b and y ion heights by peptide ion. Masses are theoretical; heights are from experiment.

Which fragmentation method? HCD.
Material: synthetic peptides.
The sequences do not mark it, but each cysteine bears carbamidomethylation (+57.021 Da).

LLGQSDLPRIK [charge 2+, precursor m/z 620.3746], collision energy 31
147.113 5 y1
227.175 29 b2
260.197 3 y2
284.197 5 b3
412.255 4 b4
414.751 2 y7(2+)
416.298 3 y3
478.780 6 y8(2+)
499.287 4 b5
507.291 38 y9(2+)
513.351 39 y4
563.833 27 y10(2+)
614.314 6 b6
626.435 41 y5
741.462 17 y6
828.494 54 y7
956.552 11 y8
980.552 2 b9
1013.574 100 y9
1126.658 7 y10

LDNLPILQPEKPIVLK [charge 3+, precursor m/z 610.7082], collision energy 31
147.113 8 y1
229.118 23 b2
260.197 9 y2
343.161 55 b3
359.265 4 y3
456.245 7 b4
462.300 9 y8(2+)
526.329 1 y9(2+)
553.298 2 b5
569.402 12 y5
582.871 10 y10(2+)
639.413 6 y11(2+)
666.382 3 b6
687.940 100 y12(2+)
697.497 6 y6
744.482 8 y13(2+)
779.466 3 b7
801.503 6 y14(2+)
826.540 1 y7
859.017 7 y15(2+)
923.592 63 y8
1051.651 9 y9
1164.735 11 y10
1277.819 2 y11
1374.872 5 y12

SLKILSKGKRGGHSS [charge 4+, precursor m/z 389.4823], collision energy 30
106.050 33 y1
193.082 73 y2
194.085 3 y4(2+)
201.123 33 b2
305.170 8 y9(3+)
329.218 18 b3
330.141 4 y3
334.181 12 y10(3+)
364.694 4 y7(2+)
371.876 5 y11(3+)
393.204 83 y8(2+)
409.570 17 y12(3+)
442.302 62 b4
444.184 5 y5
452.269 91 y13(3+)
454.949 95 b13(3+)
457.252 91 y9(2+)
483.960 27 b14(3+)
489.963 81 y14(3+)
500.768 89 y10(2+)
555.386 9 b5
557.310 100 y11(2+)
600.285 6 y6
613.391 3 b12(2+)
613.852 67 y12(2+)
642.419 5 b6
677.899 4 y13(2+)
728.380 5 y7
785.401 30 y8
913.496 10 y9
1000.528 5 y10

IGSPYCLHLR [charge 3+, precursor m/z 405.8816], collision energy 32
171.113 22 b2
175.119 24 y1
213.135 2 y3(2+)
258.145 3 b3
269.677 1 y4(2+)
288.203 18 y2
349.692 8 y5(2+)
425.262 34 y3
431.224 16 y6(2+)
479.750 64 y7(2+)
523.266 4 y8(2+)
538.346 38 y4
698.377 100 y5
861.440 83 y6
958.493 24 y7

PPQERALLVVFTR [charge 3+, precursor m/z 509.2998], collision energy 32
175.119 7 y1
276.167 1 y2
396.722 2 b7(2+)
423.235 8 y3
453.264 4 b8(2+)
502.798 3 b9(2+)
522.303 10 y4
537.843 2 y9(2+)
552.332 3 b10(2+)
602.364 3 y10(2+)
621.372 7 y5
666.393 12 y11(2+)
714.920 100 y12(2+)
734.456 2 y6
905.520 2 b8
918.577 2 y8

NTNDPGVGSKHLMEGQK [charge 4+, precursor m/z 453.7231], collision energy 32
147.113 31 y1
216.098 23 b2
231.121 9 y4(2+)
275.171 3 y2
296.642 1 y5(2+)
330.141 1 b3
332.193 28 y3
353.184 5 y6(2+)
372.194 12 y10(3+)
405.217 4 y11(3+)
421.713 25 y7(2+)
424.224 8 y12(3+)
445.168 15 b4
456.575 85 y13(3+)
461.235 26 y4
485.761 7 y8(2+)
494.233 1 b14(3+)
494.917 6 y14(3+)
513.240 2 b15(3+)
529.277 9 y9(2+)
555.927 2 b16(3+)
557.787 100 y10(2+)
592.276 37 y5
599.242 9 b6
607.322 25 y11(2+)
635.832 49 y12(2+)
684.359 70 y13(2+)
705.360 27 y6
741.872 4 y14(2+)
842.419 31 y7
970.514 2 y8
1114.567 5 y10

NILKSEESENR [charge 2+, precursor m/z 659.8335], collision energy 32
175.119 5 y1
228.134 60 b2
289.162 13 y2
341.218 19 b3
418.204 1 y3
489.728 22 y8(2+)
505.237 12 y4
546.270 34 y9(2+)
556.345 4 b5
602.812 6 y10(2+)
634.279 13 y5
685.388 1 b6
763.322 15 y6
814.430 2 b7
850.354 100 y7
978.449 61 y8
1091.533 47 y9
1204.617 1 y10

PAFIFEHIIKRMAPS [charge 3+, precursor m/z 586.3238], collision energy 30
106.050 40 y1
169.097 67 b2
203.103 48 y2
274.140 7 y3
316.166 24 b3
401.734 5 y7(2+)
421.713 24 b7(2+)
429.250 10 b4
458.276 2 y8(2+)
526.805 21 y9(2+)
561.281 7 y5
591.327 14 y10(2+)
664.861 38 y11(2+)
689.376 17 y6
705.361 10 b6
721.403 40 y12(2+)
742.416 7 b12(2+)
777.934 12 b13(2+)
794.937 100 y13(2+)
802.460 33 y7
830.456 79 y14(2+)
842.420 5 b7
915.544 14 y8
1052.603 2 y9

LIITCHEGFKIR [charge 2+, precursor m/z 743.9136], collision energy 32
175.119 50 y1
227.175 90 b2
288.203 7 y2
340.259 7 b3
416.298 11 y3
441.307 7 b4
443.748 25 y7(2+)
523.764 31 y8(2+)
563.366 5 y4
574.287 72 y9(2+)
620.388 46 y5
630.830 100 y10(2+)
687.372 27 y11(2+)
738.397 6 b6
749.430 46 y6
867.439 6 b7
886.489 60 y7
924.461 4 b8
1046.520 50 y8
1147.568 98 y9
1260.652 67 y10